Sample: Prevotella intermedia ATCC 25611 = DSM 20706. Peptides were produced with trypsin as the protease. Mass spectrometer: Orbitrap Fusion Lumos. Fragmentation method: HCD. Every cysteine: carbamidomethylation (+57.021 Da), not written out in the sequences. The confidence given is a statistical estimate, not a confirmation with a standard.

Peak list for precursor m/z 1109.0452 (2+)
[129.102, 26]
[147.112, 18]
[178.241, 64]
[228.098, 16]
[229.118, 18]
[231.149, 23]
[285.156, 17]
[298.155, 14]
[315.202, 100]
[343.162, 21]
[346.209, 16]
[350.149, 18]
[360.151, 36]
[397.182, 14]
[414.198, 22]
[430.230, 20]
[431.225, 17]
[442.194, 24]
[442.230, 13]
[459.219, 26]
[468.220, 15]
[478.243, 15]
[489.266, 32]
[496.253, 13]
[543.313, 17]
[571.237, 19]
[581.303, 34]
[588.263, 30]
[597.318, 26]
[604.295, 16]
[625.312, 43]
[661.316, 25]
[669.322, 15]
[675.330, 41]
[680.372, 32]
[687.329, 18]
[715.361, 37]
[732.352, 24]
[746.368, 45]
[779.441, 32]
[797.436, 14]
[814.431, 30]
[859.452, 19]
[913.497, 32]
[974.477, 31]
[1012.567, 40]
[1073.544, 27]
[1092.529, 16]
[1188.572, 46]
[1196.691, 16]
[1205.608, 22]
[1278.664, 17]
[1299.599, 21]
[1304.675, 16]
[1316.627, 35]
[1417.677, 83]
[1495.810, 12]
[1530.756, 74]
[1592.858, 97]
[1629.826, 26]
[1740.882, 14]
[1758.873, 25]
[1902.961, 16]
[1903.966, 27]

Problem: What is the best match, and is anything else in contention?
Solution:
1) SSANVEVLTQDVDIAADE[Methyl]AQK, 90%

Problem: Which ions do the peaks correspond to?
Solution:
147.112,y1
346.209,y3
489.266,y4
604.295,y5
675.330,y6
746.368,y7
859.452,y8
974.477,y9
1073.544,y10
1188.572,y11
1316.627,y12
1417.677,y13
1530.756,y14
1629.826,y15
1758.873,y16
360.151,b4
459.219,b5
588.263,b6
687.329,b7
129.102,y1-H2O
1299.599,y12-NH3
228.098,b3-H2O
442.194,b5-NH3
571.237,b6-NH3
669.322,b7-H2O
431.225,a5
229.118,int. VE
285.156,int. ANV
343.162,int. NVE
414.198,int. ANVE
442.230,int. NVEV

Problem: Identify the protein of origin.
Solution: Peptidase (CTM53_04760, A0AAJ3VE93), residues 669 to 689; number of other genes with the same peptide: 1.